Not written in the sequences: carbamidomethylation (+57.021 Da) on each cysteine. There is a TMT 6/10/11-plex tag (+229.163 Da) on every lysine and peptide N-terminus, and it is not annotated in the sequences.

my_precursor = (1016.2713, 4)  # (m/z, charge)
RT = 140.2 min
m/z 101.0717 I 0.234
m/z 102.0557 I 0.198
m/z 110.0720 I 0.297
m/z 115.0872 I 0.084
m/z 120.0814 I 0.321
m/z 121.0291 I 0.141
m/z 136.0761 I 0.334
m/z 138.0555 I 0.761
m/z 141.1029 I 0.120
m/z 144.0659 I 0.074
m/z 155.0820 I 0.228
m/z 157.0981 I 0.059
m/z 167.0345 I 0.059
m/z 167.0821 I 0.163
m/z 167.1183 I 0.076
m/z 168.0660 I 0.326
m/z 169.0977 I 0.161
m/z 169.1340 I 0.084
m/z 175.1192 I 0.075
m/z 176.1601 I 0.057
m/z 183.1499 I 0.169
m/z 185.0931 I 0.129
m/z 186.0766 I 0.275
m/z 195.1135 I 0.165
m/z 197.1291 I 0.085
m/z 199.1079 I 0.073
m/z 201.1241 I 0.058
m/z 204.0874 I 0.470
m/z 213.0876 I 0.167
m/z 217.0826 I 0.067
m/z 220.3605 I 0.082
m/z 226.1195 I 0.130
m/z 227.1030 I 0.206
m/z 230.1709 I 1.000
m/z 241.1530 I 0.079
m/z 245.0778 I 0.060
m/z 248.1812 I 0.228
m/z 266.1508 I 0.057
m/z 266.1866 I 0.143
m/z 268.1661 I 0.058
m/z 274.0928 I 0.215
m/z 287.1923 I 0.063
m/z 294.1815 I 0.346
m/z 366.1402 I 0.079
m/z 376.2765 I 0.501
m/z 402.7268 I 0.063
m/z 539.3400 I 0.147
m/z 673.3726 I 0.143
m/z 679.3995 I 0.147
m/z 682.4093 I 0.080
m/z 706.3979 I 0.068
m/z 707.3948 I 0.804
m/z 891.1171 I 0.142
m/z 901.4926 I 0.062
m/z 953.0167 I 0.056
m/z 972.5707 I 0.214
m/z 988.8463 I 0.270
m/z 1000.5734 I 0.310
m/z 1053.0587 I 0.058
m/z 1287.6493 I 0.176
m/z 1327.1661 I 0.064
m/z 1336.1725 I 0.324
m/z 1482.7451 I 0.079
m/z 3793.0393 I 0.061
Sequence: GPPPEPPVPPVPGVS[Phospho]EDEAGGPGSADRAEIELLYK, probability 0.90
Formula: C173[13C]8H284N41[15N]2O60P; Calculated mass: 4061.0440 Da; Mass error: +3.0 ppm; Matched intensity: 40%; Bonds covered: 9 of 34; Protein's organism: Mus musculus
Assignments:
m/z 101.0717 I 0.234 unassigned
m/z 102.0557 I 0.198 Imm-E
m/z 110.0720 I 0.297 unassigned
m/z 115.0872 I 0.084 unassigned
m/z 120.0814 I 0.321 unassigned
m/z 121.0291 I 0.141 unassigned
m/z 136.0761 I 0.334 Imm-Y
m/z 138.0555 I 0.761 unassigned
m/z 141.1029 I 0.120 unassigned
m/z 144.0659 I 0.074 unassigned
m/z 155.0820 I 0.228 unassigned
m/z 157.0981 I 0.059 unassigned
m/z 167.0345 I 0.059 unassigned
m/z 167.0821 I 0.163 unassigned
m/z 167.1183 I 0.076 unassigned
m/z 168.0660 I 0.326 unassigned
m/z 169.0977 I 0.161 unassigned
m/z 169.1340 I 0.084 unassigned
m/z 175.1192 I 0.075 unassigned
m/z 176.1601 I 0.057 unassigned
m/z 183.1499 I 0.169 unassigned
m/z 185.0931 I 0.129 unassigned
m/z 186.0766 I 0.275 unassigned
m/z 195.1135 I 0.165 unassigned
m/z 197.1291 I 0.085 unassigned
m/z 199.1079 I 0.073 unassigned
m/z 201.1241 I 0.058 unassigned
m/z 204.0874 I 0.470 unassigned
m/z 213.0876 I 0.167 unassigned
m/z 217.0826 I 0.067 unassigned
m/z 220.3605 I 0.082 unassigned
m/z 226.1195 I 0.130 unassigned
m/z 227.1030 I 0.206 unassigned
m/z 230.1709 I 1.000 intact tag
m/z 241.1530 I 0.079 unassigned
m/z 245.0778 I 0.060 unassigned
m/z 248.1812 I 0.228 unassigned
m/z 266.1508 I 0.057 unassigned
m/z 266.1866 I 0.143 unassigned
m/z 268.1661 I 0.058 unassigned
m/z 274.0928 I 0.215 unassigned
m/z 287.1923 I 0.063 b1
m/z 294.1815 I 0.346 PPV internal
m/z 366.1402 I 0.079 unassigned
m/z 376.2765 I 0.501 y1
m/z 402.7268 I 0.063 unassigned
m/z 539.3400 I 0.147 y2
m/z 673.3726 I 0.143 unassigned
m/z 679.3995 I 0.147 a5
m/z 682.4093 I 0.080 y9(2+)
m/z 706.3979 I 0.068 unassigned
m/z 707.3948 I 0.804 b5
m/z 891.1171 I 0.142 unassigned
m/z 901.4926 I 0.062 b7
m/z 953.0167 I 0.056 y16(2+)
m/z 972.5707 I 0.214 a8
m/z 988.8463 I 0.270 unassigned
m/z 1000.5734 I 0.310 b8
m/z 1053.0587 I 0.058 y18(2+)
m/z 1287.6493 I 0.176 y23-H3PO4(2+)
m/z 1327.1661 I 0.064 unassigned
m/z 1336.1725 I 0.324 y24-H3PO4(2+)
m/z 1482.7451 I 0.079 unassigned
m/z 3793.0393 I 0.061 unassigned

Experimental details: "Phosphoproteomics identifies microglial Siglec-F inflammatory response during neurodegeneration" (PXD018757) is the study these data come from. Biological source: Mus musculus. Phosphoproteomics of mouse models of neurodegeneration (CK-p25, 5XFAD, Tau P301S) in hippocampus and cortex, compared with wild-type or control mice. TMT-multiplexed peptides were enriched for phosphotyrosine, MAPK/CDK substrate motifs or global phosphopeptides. Sample details: method: TMT labelled, phosphopeptide enrichment, LC-MS/MS. The peptides result from digestion with trypsin. Fragmentation: HCD.